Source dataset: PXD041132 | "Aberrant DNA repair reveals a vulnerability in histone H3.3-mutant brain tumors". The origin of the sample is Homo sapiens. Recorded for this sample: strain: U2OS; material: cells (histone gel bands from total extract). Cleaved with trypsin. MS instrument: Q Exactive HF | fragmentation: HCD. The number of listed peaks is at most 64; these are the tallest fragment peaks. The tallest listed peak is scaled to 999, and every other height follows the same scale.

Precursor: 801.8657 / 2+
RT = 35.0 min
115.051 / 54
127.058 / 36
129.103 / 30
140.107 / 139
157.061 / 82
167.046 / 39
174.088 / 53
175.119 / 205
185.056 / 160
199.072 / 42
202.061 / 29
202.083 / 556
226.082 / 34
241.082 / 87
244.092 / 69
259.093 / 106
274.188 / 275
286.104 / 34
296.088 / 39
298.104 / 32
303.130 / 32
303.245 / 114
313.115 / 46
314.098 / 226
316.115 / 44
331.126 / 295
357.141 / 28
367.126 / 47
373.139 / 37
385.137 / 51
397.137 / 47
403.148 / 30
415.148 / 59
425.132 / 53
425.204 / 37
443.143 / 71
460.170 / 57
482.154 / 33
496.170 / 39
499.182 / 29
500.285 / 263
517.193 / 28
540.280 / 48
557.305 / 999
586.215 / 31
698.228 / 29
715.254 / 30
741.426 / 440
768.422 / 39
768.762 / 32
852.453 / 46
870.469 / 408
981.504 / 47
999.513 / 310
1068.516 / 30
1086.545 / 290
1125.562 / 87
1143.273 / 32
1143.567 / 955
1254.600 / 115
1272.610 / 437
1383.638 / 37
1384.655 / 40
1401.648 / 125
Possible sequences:
#1 SNEEGSEEK[+56.0262]GPEVR (90%)
Modifications: propionylation on K9 | Precursor mass error: -0.0 ppm | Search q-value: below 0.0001 | Protein match: 14-3-3 protein sigma (SFN, P31947) | Residues: 69-82 | Organism: Homo sapiens | Residues the ladder does not order: S1-N2, P11-E12
Explained peaks:
115.051 / 54 unassigned
127.058 / 36 unassigned
129.103 / 30 unassigned
140.107 / 139 unassigned
157.061 / 82 unassigned
167.046 / 39 unassigned
174.088 / 53 a2
175.119 / 205 y1
185.056 / 160 b2-NH3
199.072 / 42 unassigned
202.061 / 29 unassigned
202.083 / 556 b2
226.082 / 34 internal-NE-H2O
241.082 / 87 internal-EE-H2O
244.092 / 69 internal-NE
259.093 / 106 internal-EE
274.188 / 275 y2
286.104 / 34 unassigned
296.088 / 39 unassigned
298.104 / 32 internal-EEG-H2O
303.130 / 32 a3
303.245 / 114 unassigned
313.115 / 46 b3-H2O
314.098 / 226 b3-NH3
316.115 / 44 internal-EEG
331.126 / 295 b3
357.141 / 28 unassigned
367.126 / 47 unassigned
373.139 / 37 internal-NEE
385.137 / 51 unassigned
397.137 / 47 unassigned
403.148 / 30 internal-EEGS
415.148 / 59 unassigned
425.132 / 53 unassigned
425.204 / 37 unassigned
443.143 / 71 b4-NH3
460.170 / 57 b4
482.154 / 33 unassigned
496.170 / 39 unassigned
499.182 / 29 b5-H2O
500.285 / 263 y4
517.193 / 28 b5
540.280 / 48 y5-NH3
557.305 / 999 y5
586.215 / 31 b6-H2O
698.228 / 29 unassigned
715.254 / 30 b7-H2O
741.426 / 440 y6
768.422 / 39 unassigned
768.762 / 32 unassigned
852.453 / 46 y7-H2O
870.469 / 408 y7
981.504 / 47 y8-H2O
999.513 / 310 y8
1068.516 / 30 unassigned
1086.545 / 290 y9
1125.562 / 87 y10-H2O
1143.273 / 32 unassigned
1143.567 / 955 y10
1254.600 / 115 y11-H2O
1272.610 / 437 y11
1383.638 / 37 y12-H2O
1384.655 / 40 unassigned
1401.648 / 125 y12